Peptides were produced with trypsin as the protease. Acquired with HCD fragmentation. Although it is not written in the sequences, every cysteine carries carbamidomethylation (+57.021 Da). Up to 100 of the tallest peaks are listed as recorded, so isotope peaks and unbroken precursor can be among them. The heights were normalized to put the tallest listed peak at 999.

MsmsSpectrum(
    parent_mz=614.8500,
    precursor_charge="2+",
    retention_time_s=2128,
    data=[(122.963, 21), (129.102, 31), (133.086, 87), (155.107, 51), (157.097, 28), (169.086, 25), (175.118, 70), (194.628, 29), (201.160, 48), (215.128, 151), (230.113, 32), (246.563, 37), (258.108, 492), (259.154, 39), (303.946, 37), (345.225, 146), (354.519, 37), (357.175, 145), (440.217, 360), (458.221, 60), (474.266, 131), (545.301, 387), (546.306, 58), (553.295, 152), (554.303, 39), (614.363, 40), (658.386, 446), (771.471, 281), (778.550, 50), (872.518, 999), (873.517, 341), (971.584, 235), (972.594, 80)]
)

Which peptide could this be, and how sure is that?
(carb)-DVVTLLAEGLR, 0.99

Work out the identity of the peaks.
175.118 y1 | 230.113 a2 | 258.108 b2 | 345.225 y3 | 357.175 b3 | 440.217 b4-18 | 458.221 b4 | 474.266 y4 | 545.301 y5 | 546.306 y5 13C | 553.295 b5-18 | 554.303 b5-18 13C | 658.386 y6 | 771.471 y7 | 872.518 y8 | 873.517 y8 13C | 971.584 y9 | 972.594 y9 13C

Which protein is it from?
Branched-chain alpha-ketoacid dehydrogenase kinase (BCKDK, O14874), residues 164 to 174.

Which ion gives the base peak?
The ion observed at m/z 872.518 is y8. It represents the last 8 residues (TLLAEGLR), charge 1+.

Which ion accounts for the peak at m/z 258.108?
That's b2 at m/z 258.108, in other words the first 2 residues (DV), charge 1+.

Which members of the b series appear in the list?
b2, b3 and b4.